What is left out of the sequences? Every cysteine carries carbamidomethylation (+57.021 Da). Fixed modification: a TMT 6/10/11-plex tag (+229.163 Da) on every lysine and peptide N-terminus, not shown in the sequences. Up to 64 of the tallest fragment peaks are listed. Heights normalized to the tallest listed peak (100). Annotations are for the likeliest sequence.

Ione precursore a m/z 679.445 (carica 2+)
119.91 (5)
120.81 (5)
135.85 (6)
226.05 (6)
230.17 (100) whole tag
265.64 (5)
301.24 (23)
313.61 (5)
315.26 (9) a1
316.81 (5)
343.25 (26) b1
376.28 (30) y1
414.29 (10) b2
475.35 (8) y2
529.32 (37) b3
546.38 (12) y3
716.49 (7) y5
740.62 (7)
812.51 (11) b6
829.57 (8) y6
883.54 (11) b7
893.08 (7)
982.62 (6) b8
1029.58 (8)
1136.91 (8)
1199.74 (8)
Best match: IADLGLAVK
Estimated probability: 0.99
Elemental formula: C57[13C]8H114N12[15N]2O16; Theoretical neutral mass: 1356.8746 Da; Share of listed intensity explained: 74%; Cleavages seen: 7 of 8; Measured neutral mass: 1356.875 Da

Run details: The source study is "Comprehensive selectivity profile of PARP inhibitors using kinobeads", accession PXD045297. Material from Homo sapiens was analysed. Kinobeads competition pull-down with PARP inhibitors (olaparib, talazoparib, niraparib) in a lysate mix of human cell lines and placenta, in a 9-point dose-response with TMT quantification. The aim is to find kinase off-targets of each inhibitor. Sample conditions: material: lysate mix of HEK293, K-562, HepG2 cells and placenta; method: kinobeads pull-down, TMT labelled. Proteolytic enzyme: trypsin.